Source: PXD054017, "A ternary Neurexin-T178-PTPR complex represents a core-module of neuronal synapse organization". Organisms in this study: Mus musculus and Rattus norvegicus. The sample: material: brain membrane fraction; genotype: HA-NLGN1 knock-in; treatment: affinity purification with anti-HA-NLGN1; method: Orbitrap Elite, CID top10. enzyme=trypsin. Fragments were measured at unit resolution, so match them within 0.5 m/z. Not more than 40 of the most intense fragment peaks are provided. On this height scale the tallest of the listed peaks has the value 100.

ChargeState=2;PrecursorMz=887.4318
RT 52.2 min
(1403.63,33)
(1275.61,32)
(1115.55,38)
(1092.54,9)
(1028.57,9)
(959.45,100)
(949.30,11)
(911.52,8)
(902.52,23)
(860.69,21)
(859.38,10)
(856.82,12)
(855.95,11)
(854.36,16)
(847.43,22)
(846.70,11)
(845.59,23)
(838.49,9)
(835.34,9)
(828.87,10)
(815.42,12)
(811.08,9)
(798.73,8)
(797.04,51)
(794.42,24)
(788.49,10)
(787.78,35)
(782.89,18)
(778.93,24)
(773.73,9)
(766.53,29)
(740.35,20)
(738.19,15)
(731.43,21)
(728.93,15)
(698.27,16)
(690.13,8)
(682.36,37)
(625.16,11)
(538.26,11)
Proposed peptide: VSLAGAC[+57.0215]GVGGYGSRSLY [99%]
Modifications: carbamidomethylation on C7
Theoretical neutral mass: 1772.8516 Da
Bond coverage: 10 of 17
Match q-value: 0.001
Termini: one end was not made by the enzyme
Residues whose order the peaks leave open: V1-S2, L3-A4, G5-A6, G8-V9, G11-Y12, G13-S14, R15-S16
Explained peaks:
y4: 538.26
y6: 682.36
b8-H2O: 698.27
b16++: 740.35
y16++: 794.42
b17++: 797.04
b9: 815.42
b10-H2O: 854.36
y8: 902.52
b11-H2O: 911.52
y9: 959.45
b12: 1092.54
y11: 1115.55
y12: 1275.61
y14: 1403.63